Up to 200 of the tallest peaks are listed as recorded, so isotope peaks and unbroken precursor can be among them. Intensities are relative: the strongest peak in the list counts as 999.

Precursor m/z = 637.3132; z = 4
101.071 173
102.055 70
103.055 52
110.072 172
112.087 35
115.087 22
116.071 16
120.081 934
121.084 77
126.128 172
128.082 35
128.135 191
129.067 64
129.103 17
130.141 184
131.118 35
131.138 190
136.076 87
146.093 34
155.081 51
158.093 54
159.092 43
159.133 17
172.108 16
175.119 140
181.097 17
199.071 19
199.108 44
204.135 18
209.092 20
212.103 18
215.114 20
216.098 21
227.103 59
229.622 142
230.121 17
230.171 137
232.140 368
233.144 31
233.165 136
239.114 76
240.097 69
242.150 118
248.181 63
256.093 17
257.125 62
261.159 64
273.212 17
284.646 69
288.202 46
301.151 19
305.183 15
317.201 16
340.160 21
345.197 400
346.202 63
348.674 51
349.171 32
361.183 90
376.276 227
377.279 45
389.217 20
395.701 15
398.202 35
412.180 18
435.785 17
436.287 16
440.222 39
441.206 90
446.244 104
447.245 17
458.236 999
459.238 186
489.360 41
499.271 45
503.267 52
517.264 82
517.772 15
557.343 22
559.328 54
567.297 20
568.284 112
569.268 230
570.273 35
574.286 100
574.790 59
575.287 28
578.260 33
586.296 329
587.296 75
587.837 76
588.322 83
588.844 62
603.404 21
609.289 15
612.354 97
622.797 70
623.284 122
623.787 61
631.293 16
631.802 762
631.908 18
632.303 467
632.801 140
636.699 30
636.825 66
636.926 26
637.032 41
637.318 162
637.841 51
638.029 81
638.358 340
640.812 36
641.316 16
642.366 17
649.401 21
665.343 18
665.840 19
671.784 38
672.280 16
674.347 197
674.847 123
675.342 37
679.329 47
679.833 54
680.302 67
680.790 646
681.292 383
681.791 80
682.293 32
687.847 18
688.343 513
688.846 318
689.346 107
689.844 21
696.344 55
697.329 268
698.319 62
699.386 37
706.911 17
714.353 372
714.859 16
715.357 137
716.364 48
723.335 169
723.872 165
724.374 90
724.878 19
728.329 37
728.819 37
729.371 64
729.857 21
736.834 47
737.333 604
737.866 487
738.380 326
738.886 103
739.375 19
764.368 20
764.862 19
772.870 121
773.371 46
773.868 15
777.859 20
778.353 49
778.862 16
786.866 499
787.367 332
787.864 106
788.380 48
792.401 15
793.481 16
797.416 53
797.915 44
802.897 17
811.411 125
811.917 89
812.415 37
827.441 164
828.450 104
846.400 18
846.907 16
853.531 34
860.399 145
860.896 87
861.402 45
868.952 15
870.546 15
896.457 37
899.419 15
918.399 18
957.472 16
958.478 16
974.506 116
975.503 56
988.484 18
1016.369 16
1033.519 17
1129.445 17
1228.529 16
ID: (tmt)-DPGLSQS(ph)HNDLVFLQQPEGR (55%); alternatively (tmt)-DPGLS(ph)QSHNDLVFLQQPEGR (45%)
The doubt is over which residue is modified.
Species: Mus musculus
Precursor neutral mass: 2545.224 Da
What each peak is under the best match: 175.119 = y1, 232.140 = y2, 361.183 = y3, 181.097 = y3++, 458.236 = y4, 229.622 = y4++, 586.296 = y5, 714.353 = y6, 974.506 = y8, 345.197 = b1, 499.271 = b3, 612.354 = b4, 699.386 = b5, 827.441 = b6, 680.790 = b10++, 737.333 = b11++, 786.866 = b12++, 860.399 = b13++, 158.093 = y1-NH3, 215.114 = y2-NH3, 440.222 = y4-H2O, 441.206 = y4-NH3, 568.284 = y5-H2O, 569.268 = y5-NH3, 284.646 = y5-H2O++, 696.344 = y6-H2O, 697.329 = y6-NH3, 348.674 = y6-H2O++, 957.472 = y8-NH3, 1033.519 = b8-H3PO4, 517.264 = b8-H3PO4++, 1228.529 = b9-NH3, 574.286 = b9-H3PO4++, 631.802 = b10-H3PO4++, 671.784 = b10-H2O++, 688.343 = b11-H3PO4++, 728.329 = b11-H2O++, 728.819 = b11-NH3++, 777.859 = b12-H2O++, 778.353 = b12-NH3++, 811.411 = b13-H3PO4++, 317.201 = a1, 155.081 = PG internal, 199.108 = PE-CO internal, 209.092 = PE-H2O internal, 216.098 = SQ internal, 227.103 = PE internal, 233.165 = FL-CO internal, 242.150 = LQ internal, 257.125 = QQ internal, 261.159 = FL internal, 389.217 = FLQ internal, 412.180 = QPEG internal, 101.071 = immonium Q, 102.055 = immonium E, 110.072 = immonium H, 112.087 = immonium R-NH3, 120.081 = immonium F, 230.171 = whole tag, 126.128 = reporter ion, 128.135 = reporter ion, 130.141 = reporter ion, 131.138 = reporter ion, 121.084 = immonium F isotope, 230.121 = y4++ isotope, 233.144 = y2 isotope, 346.202 = b1 isotope, 459.238 = y4 isotope, 570.273 = y5-NH3 isotope, 574.790 = b9-H3PO4++ isotope, 575.287 = b9-H3PO4++ 2nd isotope, 587.296 = y5 isotope, 632.303 = b10-H3PO4++ isotope, 632.801 = b10-H3PO4++ 2nd isotope, 672.280 = b10-H2O++ isotope, 681.292 = b10++ isotope, 681.791 = b10++ 2nd isotope, 682.293 = b10++ 3rd isotope, 688.846 = b11-H3PO4++ isotope, 689.346 = b11-H3PO4++ 2nd isotope, 689.844 = b11-H3PO4++ 3rd isotope, 715.357 = y6 isotope, 716.364 = y6 2nd isotope, 787.367 = b12++ isotope, 787.864 = b12++ 2nd isotope, 811.917 = b13-H3PO4++ isotope, 812.415 = b13-H3PO4++ 2nd isotope, 828.450 = b6 isotope, 860.896 = b13++ isotope, 861.402 = b13++ 2nd isotope, 958.478 = y8-NH3 isotope, 975.503 = y8 isotope

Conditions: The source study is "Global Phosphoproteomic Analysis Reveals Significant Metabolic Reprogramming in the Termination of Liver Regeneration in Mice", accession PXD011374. organism=Mus musculus. Sample details: material: liver; extract: phosphopeptides (IMAC enrichment). The protease here was trypsin. Peptides were fragmented with HCD and the spectra were recorded on Q Exactive Plus.